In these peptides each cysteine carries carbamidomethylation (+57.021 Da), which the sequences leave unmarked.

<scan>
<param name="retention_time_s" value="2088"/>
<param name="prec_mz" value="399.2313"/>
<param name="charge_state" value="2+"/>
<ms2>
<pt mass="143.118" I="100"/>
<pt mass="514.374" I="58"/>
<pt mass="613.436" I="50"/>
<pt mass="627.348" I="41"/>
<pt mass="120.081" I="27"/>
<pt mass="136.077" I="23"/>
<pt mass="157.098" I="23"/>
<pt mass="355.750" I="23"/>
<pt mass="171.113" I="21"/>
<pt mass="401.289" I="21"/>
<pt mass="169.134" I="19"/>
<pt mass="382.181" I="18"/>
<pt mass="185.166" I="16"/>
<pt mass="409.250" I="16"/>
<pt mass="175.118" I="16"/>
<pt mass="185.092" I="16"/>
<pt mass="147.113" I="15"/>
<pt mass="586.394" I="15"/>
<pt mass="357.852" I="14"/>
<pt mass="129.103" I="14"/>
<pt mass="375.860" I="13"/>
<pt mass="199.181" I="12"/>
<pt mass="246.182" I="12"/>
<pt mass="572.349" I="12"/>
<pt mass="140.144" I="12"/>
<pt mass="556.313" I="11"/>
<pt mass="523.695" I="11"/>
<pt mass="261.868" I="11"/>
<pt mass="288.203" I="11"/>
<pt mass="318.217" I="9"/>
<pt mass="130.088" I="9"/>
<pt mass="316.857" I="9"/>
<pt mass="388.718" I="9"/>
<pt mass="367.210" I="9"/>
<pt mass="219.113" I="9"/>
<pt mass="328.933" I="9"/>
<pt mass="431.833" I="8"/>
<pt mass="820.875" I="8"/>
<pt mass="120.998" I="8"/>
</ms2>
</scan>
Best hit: GLAFYVK, 0.98
Chemical formula: C40H60N8O9
Monoisotopic mass: 796.4483 Da
Cleavages seen: 5 of 6
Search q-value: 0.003
Measured neutral mass: 796.448 Da
Order not shown by the fragments: G1-L2
Annotated peaks:
| m/z | ion |
|---|---|
| 143.12 | a(2) |
| 627.35 | y(5) |
| 120.08 | Imm-F |
| 136.08 | Imm-Y |
| 171.11 | b(2) |
| 409.25 | y(3) |
| 147.11 | y(1) |
| 129.10 | y(1)-H2O |
| 246.18 | y(2) |
| 556.31 | y(4) |
| 130.09 | y(1)-NH3 |

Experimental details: Proteins were proteolysed with trypsin. Peptides were fragmented with HCD and the spectra were recorded on LTQ Orbitrap Elite.